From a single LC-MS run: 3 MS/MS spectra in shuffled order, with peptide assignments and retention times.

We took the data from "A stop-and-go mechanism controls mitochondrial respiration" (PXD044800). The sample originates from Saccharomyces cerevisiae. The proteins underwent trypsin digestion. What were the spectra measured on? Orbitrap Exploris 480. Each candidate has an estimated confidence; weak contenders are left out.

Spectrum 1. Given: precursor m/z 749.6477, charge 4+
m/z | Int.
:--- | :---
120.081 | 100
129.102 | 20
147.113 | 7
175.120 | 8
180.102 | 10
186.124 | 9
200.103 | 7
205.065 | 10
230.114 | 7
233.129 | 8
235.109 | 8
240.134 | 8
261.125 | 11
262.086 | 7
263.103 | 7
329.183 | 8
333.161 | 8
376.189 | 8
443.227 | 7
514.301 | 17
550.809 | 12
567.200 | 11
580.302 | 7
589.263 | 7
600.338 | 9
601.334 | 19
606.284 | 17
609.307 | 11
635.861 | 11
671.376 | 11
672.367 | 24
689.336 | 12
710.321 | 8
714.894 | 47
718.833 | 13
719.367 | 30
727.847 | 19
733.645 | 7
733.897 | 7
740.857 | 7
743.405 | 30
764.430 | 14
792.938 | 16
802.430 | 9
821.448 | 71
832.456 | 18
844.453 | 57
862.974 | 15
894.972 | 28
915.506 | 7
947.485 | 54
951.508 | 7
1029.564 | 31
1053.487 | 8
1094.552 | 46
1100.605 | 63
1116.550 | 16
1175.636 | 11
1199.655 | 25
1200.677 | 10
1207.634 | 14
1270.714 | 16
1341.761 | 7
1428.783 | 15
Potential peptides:
1. KESNFLIDFLM[Oxidation]GGVSAAVAK[Carbamidomethyl]TAASPIER (90%)
Marked peaks: 175.120 is y1, 514.301 is y4, 601.334 is y5, 672.367 is y6, 743.405 is y7, 844.453 is y8, 1029.564 is y9, 1100.605 is y10, 550.809 is y10 2+, 600.338 is y11 2+, 1270.714 is y12, 635.861 is y12 2+, 1341.761 is y13, 671.376 is y13 2+, 1428.783 is y14, 714.894 is y14 2+, 764.430 is y15 2+, 792.938 is y16 2+, 821.448 is y17 2+, 894.972 is y18 2+, 951.508 is y19 2+, 230.114 is b4 2+, 606.284 is b5, 719.367 is b6, 832.456 is b7, 947.485 is b8, 1094.552 is b9, 1207.634 is b10, 862.974 is y18-CH4SO 2+, 240.134 is b2-H2O, 589.263 is b5-NH3, 733.645 is p-CH4SO 4+, 205.065 is int(M[Oxidation]G), 235.109 is int(DF-CO), 261.125 is int(LM[Oxidation]), 262.086 is int(M[Oxidation]GG), 263.103 is int(DF), 329.183 is int(VSAA), 376.189 is int(IDF), 120.081 is Imm-F, 733.897 is p-CH4SO 4+ M+1
RT (min): 149.1

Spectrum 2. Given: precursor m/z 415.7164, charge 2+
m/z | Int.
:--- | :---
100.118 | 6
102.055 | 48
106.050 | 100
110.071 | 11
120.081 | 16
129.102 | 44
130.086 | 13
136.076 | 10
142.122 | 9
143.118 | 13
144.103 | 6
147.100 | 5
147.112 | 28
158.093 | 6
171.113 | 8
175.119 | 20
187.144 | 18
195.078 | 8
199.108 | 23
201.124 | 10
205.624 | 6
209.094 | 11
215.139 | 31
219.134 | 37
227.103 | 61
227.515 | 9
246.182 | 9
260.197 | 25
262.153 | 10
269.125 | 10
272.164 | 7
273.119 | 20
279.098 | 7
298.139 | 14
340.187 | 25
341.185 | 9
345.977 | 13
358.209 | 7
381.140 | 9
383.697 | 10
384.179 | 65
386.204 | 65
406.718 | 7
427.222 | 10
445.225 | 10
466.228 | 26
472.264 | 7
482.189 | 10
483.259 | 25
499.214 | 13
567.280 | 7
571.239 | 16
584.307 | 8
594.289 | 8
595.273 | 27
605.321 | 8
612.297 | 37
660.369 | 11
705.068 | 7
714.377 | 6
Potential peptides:
1. LTGNPELS (98%)
Marked peaks: 106.050 is y1, 219.134 is y2, 445.225 is y4, 215.139 is b2, 272.164 is b3, 386.204 is b4, 483.259 is b5, 612.297 is b6, 201.124 is y2-H2O, 427.222 is y4-H2O, 466.228 is b5-NH3, 594.289 is b6-H2O, 595.273 is b6-NH3, 187.144 is a2, 358.209 is a4, 584.307 is a6, 269.125 is int(GNP), 273.119 is int(TGN), 340.187 is int(PEL), 102.055 is Imm-E
RT (min): 55.4

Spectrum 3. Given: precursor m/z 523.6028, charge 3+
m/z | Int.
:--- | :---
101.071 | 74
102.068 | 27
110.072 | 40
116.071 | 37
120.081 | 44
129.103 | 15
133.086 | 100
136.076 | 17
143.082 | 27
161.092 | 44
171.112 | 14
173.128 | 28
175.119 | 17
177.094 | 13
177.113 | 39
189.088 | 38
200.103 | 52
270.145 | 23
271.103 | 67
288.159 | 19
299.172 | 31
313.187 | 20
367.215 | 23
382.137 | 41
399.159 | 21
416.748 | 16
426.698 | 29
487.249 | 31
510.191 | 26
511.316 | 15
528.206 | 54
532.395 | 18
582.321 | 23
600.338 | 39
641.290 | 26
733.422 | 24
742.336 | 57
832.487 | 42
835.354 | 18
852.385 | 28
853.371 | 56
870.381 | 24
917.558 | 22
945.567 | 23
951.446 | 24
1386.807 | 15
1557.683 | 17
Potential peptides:
1. STVAQLVQTLEQHD (99%)
Marked peaks: 271.103 is y2, 399.159 is y3, 528.206 is y4, 641.290 is y5, 742.336 is y6, 870.381 is y7, 189.088 is b2, 288.159 is b3, 487.249 is b5, 600.338 is b6, 382.137 is y3-NH3, 510.191 is y4-H2O, 852.385 is y7-H2O, 853.371 is y7-NH3, 426.698 is y7-H2O 2+, 951.446 is y8-H2O, 270.145 is b3-H2O, 582.321 is b6-H2O, 161.092 is a2, 171.112 is int(VA), 200.103 is int(AQ), 299.172 is int(VAQ), 313.187 is int(AQL), 101.071 is Imm-Q, 110.072 is Imm-H
RT (min): 133.9